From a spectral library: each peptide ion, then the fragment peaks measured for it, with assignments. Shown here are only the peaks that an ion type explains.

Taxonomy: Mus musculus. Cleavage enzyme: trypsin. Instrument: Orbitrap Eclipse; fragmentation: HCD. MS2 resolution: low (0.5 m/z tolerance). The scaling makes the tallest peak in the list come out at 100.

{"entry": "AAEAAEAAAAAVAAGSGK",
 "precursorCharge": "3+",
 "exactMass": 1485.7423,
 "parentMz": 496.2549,
 "ms2": [[348.1,18,"y4"],[378.7,9,"b9²⁺"],[419.3,10,"y5"],[589.3,22,"y7"],[660.4,9,"y8"],[662.1,50,"b17-H2O²⁺"],[731.5,100,"y9"],[756.3,13,"b9"]]}
Est. probability: 0.98

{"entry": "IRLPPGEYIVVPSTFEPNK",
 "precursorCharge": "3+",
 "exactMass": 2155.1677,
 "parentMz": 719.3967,
 "ms2": [[242.1,38,"a2"],[244.1,17,"y2-NH3 or y4²⁺"],[261.0,19,"y2"],[358.3,38,"y3"],[460.3,41,"y8²⁺"],[463.7,34,"b8²⁺"],[711.2,69,"b13²⁺"],[763.3,22,"b7"],[822.2,26,"y7"],[901.5,19,"y8-H2O"],[919.4,100,"y8"],[920.3,68,"y8 M+1"],[926.5,68,"b8"],[927.6,49,"b8 M+1"],[1018.6,19,"y9"],[1039.6,32,"b9"],[1040.6,16,"b9 M+1"]]}
Est. probability: 0.99

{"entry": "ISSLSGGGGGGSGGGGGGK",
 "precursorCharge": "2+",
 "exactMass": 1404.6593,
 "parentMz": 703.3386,
 "ms2": [[201.1,10,"b2"],[260.2,8,"a3"],[288.3,11,"b3"],[357.2,12,"y5-H2O"],[374.3,12,"y11²⁺"],[488.3,33,"b5"],[584.5,9,"b7-H2O"],[602.5,14,"b7"],[690.4,21,"y10"],[787.4,17,"y12-NH3"],[804.5,100,"y12"],[917.5,49,"b12"],[918.7,8,"b12 M+1"],[1031.6,49,"b14"],[1032.4,10,"b14 M+1"]]}
Est. probability: 0.99